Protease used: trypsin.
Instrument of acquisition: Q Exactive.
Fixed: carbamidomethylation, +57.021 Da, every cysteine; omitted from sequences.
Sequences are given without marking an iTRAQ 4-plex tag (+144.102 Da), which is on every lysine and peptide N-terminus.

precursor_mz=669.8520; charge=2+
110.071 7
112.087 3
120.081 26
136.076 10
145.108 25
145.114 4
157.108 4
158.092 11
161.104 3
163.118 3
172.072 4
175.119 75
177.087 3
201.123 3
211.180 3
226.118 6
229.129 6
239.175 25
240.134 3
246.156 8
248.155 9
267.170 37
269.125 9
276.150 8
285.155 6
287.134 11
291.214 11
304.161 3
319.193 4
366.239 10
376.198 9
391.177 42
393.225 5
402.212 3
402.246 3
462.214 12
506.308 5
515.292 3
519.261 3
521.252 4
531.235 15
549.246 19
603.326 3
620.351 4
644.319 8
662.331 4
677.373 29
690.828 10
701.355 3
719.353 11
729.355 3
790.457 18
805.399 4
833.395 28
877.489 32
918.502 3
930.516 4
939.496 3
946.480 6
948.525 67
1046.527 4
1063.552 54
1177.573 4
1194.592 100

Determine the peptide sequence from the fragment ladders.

A precursor at m/z 669.8520 with charge 2+ means a neutral mass of 1337.689 Da.

With water plus a proton (19.018) as the starting point, the y ladder from the C-terminus reads:
y1 175.119: +156.101 = R
y2 246.156: +71.037 = A
y3 393.225: +147.069 = F
y4 506.308: +113.083 = L/I
y5 620.351: +114.043 = N
y6 677.373: +57.022 = G
y7 790.457: +113.084 = L/I
y8 877.489: +87.032 = S
y9 948.525: +71.036 = A
y10 1063.552: +115.027 = D
Final y -> MH+: 275.14 = M with the terminal +144.10

b ions read from the N-terminal end; the starting point is a proton (1.007):
b1 276.150: +275.143 = M with the terminal +144.10
b2 391.177: +115.027 = D
b3 462.214: +71.037 = A
b4 549.246: +87.032 = S
b5 662.331: +113.085 = L/I
b6 719.353: +57.022 = G
b7 833.395: +114.042 = N
b8 946.480: +113.085 = L/I
What remains between the final b ion and the whole peptide (MH+, less water)? 374.21 = residues not identified by this step

With a calculated mass of 1337.688 Da, MDASLGNLFAR is the matched peptide. The ladders do not distinguish L from I.

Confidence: almost certain
Peak identities:
immonium R-NH3: 112.087
immonium F: 120.081
intact tag: 145.108
y1-H2O: 157.108
y1-NH3: 158.092
int GN: 172.072
y1: 175.119
int SL: 201.123
y2-NH3: 229.129
y2: 246.156
a1: 248.155
b1: 276.150
int LGN: 285.155
y3-NH3: 376.198
b2: 391.177
y3: 393.225
b3: 462.214
y4: 506.308
a4: 521.252
b4-H2O: 531.235
b4: 549.246
y5-NH3: 603.326
y5: 620.351
b5-H2O: 644.319
b5: 662.331
y6: 677.373
b6: 719.353
y7: 790.457
a7: 805.399
b7: 833.395
y8: 877.489
y9-H2O: 930.516
b8: 946.480
y9: 948.525
y10-NH3: 1046.527
y10: 1063.552